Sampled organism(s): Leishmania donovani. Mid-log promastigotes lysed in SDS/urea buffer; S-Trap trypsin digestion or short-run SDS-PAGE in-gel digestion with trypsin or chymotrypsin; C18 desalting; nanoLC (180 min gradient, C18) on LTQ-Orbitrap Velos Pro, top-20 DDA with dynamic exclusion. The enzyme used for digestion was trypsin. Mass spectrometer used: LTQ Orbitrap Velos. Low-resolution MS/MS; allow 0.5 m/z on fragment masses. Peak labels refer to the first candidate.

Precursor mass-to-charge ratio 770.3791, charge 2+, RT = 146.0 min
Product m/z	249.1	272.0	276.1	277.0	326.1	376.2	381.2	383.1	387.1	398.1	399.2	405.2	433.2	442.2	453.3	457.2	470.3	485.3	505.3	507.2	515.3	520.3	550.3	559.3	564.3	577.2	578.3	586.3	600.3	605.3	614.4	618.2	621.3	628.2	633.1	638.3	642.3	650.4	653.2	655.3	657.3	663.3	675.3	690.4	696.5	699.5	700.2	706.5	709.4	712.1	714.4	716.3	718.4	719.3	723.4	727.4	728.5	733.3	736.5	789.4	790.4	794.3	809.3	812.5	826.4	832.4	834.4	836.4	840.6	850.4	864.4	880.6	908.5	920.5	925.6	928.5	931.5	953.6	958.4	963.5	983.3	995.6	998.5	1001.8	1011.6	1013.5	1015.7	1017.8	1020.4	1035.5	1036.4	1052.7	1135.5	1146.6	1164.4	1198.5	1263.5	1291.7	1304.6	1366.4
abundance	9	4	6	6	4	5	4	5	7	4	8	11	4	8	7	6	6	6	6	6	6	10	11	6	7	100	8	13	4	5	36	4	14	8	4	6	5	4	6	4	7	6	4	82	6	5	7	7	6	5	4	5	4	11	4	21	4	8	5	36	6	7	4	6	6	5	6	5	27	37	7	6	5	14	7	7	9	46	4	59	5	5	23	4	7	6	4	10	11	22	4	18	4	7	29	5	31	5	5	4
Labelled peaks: 249.1 is a2; 276.1 is y2; 376.2 is b3; 405.2 is y3; 505.3 is b4; 520.3 is y4; 559.3 is y5-H2O; 577.2 is y5; 578.3 is y5 M+1; 690.4 is y6; 723.4 is a6; 733.3 is b6-H2O; 789.4 is y7; 790.4 is y7 M+1; 832.4 is b7-H2O; 850.4 is b7; 920.5 is y8; 963.5 is b8; 1020.4 is b9; 1035.5 is y9; 1036.4 is y9 M+1; 1135.5 is b10; 1164.4 is y10; 1263.5 is y11
Ranking: {"LYVEDMVLGDETR": "99%"}
Mods: none
Molecular formula: C66H106N16O24S
Calculated monoisotopic mass: 1538.7287 Da
Error: +9.7 ppm
Backbone bonds with an ion: 10 of 12
Order not shown by the fragments: L1-Y2, T12-R13